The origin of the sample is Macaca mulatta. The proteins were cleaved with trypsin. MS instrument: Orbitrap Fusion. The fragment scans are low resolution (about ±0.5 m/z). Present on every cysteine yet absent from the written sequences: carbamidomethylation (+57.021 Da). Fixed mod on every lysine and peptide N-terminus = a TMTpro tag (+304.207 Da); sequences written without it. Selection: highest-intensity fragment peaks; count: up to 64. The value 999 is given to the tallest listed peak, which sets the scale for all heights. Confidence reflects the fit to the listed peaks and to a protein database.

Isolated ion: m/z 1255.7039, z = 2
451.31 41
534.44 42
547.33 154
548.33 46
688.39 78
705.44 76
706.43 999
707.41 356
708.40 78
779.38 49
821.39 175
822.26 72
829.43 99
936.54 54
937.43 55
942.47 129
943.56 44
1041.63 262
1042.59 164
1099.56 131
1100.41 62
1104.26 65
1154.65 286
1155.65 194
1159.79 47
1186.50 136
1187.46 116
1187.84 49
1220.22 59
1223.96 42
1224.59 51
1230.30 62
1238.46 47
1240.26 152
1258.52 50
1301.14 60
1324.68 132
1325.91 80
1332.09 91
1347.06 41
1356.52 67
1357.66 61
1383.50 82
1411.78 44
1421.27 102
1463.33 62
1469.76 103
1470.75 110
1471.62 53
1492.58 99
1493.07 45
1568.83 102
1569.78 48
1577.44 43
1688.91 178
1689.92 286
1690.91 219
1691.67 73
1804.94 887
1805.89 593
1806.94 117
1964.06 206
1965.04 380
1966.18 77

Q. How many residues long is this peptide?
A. 19 amino acid residues.

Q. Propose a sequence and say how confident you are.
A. {"EIPGGALVLVASYDDPGTK": 0.99}

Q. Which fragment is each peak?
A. 451.31 is y1, 706.43 is y4, 821.39 is y5, 936.54 is y6, 1099.56 is y7, 1186.50 is y8, 1469.76 is y11, 1568.83 is y12, 1964.06 is y17, 547.33 is b2, 829.43 is b6, 942.47 is b7, 1041.63 is b8, 1154.65 is b9, 1324.68 is b11, 1411.78 is b12, 1689.92 is b14, 1804.94 is b15, 534.44 is y2-H2O, 688.39 is y4-H2O, 548.33 is b2 M+1, 707.41 is y4 M+1, 822.26 is y5 M+1, 943.56 is b7 M+1, 1042.59 is b8 M+1, 1100.41 is y7 M+1, 1155.65 is b9 M+1, 1187.46 is y8 M+1, 1470.75 is y11 M+1, 1569.78 is y12 M+1, 1690.91 is b14 M+1, 1805.89 is b15 M+1